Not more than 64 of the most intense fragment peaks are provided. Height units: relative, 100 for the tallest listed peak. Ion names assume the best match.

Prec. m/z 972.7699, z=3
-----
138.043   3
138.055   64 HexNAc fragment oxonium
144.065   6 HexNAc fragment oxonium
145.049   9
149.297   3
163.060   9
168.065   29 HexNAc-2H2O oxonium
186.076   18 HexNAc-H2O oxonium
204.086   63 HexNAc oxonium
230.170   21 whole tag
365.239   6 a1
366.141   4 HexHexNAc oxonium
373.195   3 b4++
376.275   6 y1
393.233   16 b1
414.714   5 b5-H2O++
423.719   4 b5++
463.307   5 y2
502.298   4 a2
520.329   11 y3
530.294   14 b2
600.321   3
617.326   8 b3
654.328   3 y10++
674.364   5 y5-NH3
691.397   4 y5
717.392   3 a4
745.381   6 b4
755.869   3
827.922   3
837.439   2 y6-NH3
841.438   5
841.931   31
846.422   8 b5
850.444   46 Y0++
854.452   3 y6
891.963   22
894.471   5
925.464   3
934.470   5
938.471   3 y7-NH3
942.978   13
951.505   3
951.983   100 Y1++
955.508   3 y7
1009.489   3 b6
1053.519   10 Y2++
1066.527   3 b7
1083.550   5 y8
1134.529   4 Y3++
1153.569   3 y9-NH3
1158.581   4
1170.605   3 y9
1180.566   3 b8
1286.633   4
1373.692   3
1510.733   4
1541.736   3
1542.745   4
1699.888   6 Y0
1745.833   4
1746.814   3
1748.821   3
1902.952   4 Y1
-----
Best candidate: (tmt)-YHSQTYGN(HexNAc2Hex5)GSK(tmt), highly likely
Chemical formula: C115[13C]8H192N20[15N]2O58 | Theoretical neutral mass: 2915.2960 Da | Precursor mass error: -2.8 ppm | Explained intensity: 77% | Measured neutral mass: 2915.288 Da | Residues the ladder does not order: none

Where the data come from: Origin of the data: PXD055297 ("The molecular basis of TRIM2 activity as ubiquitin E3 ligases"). The study's record names Homo sapiens and Mus musculus. Sample conditions: method: TMT isobaric labelling, high pH reversed-phase fractionation, nanoLC-MS/MS DDA; fraction: fraction 10. The enzyme used for digestion was trypsin. The fragmentation method was HCD.